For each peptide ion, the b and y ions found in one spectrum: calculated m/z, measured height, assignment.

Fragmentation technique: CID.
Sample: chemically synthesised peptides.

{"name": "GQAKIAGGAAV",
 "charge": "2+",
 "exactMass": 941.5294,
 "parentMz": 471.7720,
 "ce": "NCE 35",
 "ms2": [[413.23,100,"b10^2+"],[754.42,54,"b9"],[569.34,42,"b6"],[757.46,34,"y9"],[374.20,30,"y5"],[377.71,27,"b9^2+"],[189.12,26,"y2"],[825.46,23,"b10"],[257.12,17,"b3"],[186.09,14,"b2"],[626.36,14,"b7"],[686.42,12,"y8"],[445.24,11,"y6"],[498.30,11,"b5"],[385.22,8,"b4"],[317.18,6,"y4"],[558.32,6,"y7"],[683.38,5,"b8"],[260.16,2,"y3"],[443.26,2,"y10^2+"],[342.20,1,"b8^2+"],[379.23,1,"y9^2+"]]}

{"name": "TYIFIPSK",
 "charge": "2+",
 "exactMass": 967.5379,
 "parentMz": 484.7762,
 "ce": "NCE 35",
 "ms2": [[704.43,100,"y6"],[265.12,52,"b2"],[591.35,37,"y5"],[378.20,17,"b3"],[331.20,11,"y3"],[444.28,9,"y4"],[638.35,6,"b5"],[525.27,4,"b4"],[352.72,3,"y6^2+"],[434.25,1,"y7^2+"],[822.44,1,"b7"]]}

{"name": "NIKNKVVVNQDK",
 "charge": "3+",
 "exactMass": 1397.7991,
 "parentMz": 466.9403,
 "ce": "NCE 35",
 "ms2": [[603.31,100,"y5"],[398.76,62,"b7^2+"],[448.29,51,"b8^2+"],[504.24,49,"y4"],[702.38,46,"y6"],[349.22,30,"b6^2+"],[642.89,21,"y11^2+"],[697.44,21,"b6"],[522.30,19,"y9^2+"],[356.23,16,"b3"],[505.31,11,"b9^2+"],[598.37,11,"b5"],[351.69,10,"y6^2+"],[626.85,10,"b11^2+"],[390.20,8,"y3"],[299.69,5,"b5^2+"],[302.16,5,"y5^2+"],[569.34,5,"b10^2+"],[586.34,5,"y10^2+"],[796.50,5,"b7"],[252.62,3,"y4^2+"],[262.14,3,"y2"],[401.23,3,"y7^2+"],[801.45,3,"y7"]]}

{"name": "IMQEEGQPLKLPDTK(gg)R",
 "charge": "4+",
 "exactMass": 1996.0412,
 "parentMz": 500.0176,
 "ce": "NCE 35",
 "ms2": [[591.35,100,"y9^2+"],[394.57,30,"y9^3+"],[628.66,9,"y15^3+"],[584.98,8,"y14^3+"],[631.28,6,"b5"],[373.19,4,"b3"],[245.13,3,"b2"],[486.29,3,"y7^2+"],[542.83,3,"y8^2+"],[688.30,3,"b6"],[259.66,2,"y3^2+"],[365.70,2,"y5^2+"],[456.26,2,"y11^3+"],[816.36,2,"b7"],[518.30,1,"y3"],[634.34,1,"b11^2+"],[730.38,1,"y5"]]}